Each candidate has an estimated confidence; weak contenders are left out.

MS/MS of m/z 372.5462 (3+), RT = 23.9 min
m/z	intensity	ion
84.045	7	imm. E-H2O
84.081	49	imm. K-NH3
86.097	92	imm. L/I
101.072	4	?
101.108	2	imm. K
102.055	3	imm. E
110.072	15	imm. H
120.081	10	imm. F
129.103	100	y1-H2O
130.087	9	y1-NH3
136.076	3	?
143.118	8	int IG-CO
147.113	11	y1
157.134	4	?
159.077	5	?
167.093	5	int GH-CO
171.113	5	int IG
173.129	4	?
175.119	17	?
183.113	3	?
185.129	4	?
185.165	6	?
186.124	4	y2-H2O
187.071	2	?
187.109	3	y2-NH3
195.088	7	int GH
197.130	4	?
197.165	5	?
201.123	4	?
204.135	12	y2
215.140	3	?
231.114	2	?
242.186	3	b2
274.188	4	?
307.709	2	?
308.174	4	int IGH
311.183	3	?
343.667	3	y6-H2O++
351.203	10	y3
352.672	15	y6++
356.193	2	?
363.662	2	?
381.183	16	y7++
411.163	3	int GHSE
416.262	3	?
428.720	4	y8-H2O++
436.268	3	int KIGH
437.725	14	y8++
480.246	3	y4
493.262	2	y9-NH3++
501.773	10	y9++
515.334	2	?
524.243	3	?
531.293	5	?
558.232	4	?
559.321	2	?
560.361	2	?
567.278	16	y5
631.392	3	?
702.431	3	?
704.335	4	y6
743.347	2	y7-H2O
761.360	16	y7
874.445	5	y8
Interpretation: LKIGHSEFGK (near certain, 99%)
Chemical formula: C51H82N14O14
Calculated monoisotopic mass: 1114.6135 Da
Mass error: +2.9 ppm
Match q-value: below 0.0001
Neutral mass: 1114.617 Da

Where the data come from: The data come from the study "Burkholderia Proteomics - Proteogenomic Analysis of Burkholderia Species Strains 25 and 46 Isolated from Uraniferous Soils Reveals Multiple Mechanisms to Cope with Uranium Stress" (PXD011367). Sample from Burkholderia sp. H5.7(2011). Experimental condition: strain: SRS-46; genome: SAMN08567954; material: cells; treatment: untreated (no uranium); dose: 0 µM uranium; time: 1 day; medium: 4 M medium with 0.04% yeast extract. Proteins were digested with trypsin. Acquired on Q Exactive.